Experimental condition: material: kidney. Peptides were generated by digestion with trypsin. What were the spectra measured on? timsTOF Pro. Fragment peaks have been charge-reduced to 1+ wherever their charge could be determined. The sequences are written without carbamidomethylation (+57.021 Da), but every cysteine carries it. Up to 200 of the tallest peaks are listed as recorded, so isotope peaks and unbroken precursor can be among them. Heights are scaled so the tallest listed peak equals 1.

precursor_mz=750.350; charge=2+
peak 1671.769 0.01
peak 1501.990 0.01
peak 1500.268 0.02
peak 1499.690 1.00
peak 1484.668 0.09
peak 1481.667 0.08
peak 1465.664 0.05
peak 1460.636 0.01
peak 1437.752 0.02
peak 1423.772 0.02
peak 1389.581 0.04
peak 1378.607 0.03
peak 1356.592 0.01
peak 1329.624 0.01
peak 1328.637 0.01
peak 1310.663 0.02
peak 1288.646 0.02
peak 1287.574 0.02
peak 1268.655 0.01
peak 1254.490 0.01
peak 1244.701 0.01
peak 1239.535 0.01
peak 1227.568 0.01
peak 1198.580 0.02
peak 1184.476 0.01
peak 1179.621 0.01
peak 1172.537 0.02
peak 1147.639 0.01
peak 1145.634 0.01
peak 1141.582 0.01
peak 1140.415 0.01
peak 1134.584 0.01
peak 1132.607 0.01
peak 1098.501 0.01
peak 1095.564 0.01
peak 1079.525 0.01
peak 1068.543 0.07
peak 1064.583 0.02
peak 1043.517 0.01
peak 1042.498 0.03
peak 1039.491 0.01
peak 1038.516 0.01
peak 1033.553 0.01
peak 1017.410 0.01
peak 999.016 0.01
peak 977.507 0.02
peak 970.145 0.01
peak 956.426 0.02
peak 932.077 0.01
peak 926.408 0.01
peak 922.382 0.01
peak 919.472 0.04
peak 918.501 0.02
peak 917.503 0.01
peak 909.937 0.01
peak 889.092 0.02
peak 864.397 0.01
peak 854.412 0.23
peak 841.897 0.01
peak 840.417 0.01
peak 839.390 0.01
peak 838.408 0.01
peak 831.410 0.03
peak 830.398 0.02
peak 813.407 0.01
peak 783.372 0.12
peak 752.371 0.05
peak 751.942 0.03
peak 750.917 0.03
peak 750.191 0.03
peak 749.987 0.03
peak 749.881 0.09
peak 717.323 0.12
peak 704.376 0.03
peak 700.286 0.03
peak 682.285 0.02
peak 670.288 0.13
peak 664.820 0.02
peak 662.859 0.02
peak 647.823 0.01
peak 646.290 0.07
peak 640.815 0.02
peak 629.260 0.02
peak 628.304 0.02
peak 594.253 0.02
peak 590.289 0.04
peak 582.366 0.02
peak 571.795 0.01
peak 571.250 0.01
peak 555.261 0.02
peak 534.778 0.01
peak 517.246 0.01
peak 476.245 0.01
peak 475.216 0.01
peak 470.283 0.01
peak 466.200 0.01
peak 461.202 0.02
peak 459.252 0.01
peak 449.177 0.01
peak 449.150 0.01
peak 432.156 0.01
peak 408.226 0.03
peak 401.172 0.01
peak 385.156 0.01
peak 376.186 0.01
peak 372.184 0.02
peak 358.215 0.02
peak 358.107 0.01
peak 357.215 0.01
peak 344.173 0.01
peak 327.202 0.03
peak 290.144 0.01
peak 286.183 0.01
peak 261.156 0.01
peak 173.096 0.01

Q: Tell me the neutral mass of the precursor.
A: Multiplying (m/z − 1.00728) by 2 gives a neutral mass of 1498.685 Da.

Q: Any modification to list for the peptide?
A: Yes, this peptide carries hydroxyisobutyrylation on K5 and oxidation on M9.

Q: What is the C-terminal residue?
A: Residue: lysine (K).

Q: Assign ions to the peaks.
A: 261.156 = y2 +NK, 408.226 = y3 +F, 555.261 = y4 +M(ox), 670.288 = y5 +D, 783.372 = y6 +I, 854.412 = y7 +A, 1068.543 = y8 +K(hib), 534.778 = y8(2+), 1328.637 = y10 +ME, 664.820 = y10(2+), 432.156 = b4, 646.290 = b5 +K(hib), 717.323 = b6 +A, 1239.535 = b10, 590.289 = y9-H2O(2+), 629.260 = b5-NH3, 1499.690 = parent

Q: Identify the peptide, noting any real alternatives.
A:
* GNMEK(hib)AIDM(ox)FNK	0.90

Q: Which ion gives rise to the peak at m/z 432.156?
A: The peak at m/z 432.156 is assigned to b4, which represents the first 4 residues (GNME), charge 1+.

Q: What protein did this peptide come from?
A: Mitochondrial import receptor subunit TOM70 (Tomm70, Q9CZW5), residues 562 to 573 (not unique: other genes encoding it, 1).

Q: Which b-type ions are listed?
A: b4, b5, b6 and b10.

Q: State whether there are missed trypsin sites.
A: It has none.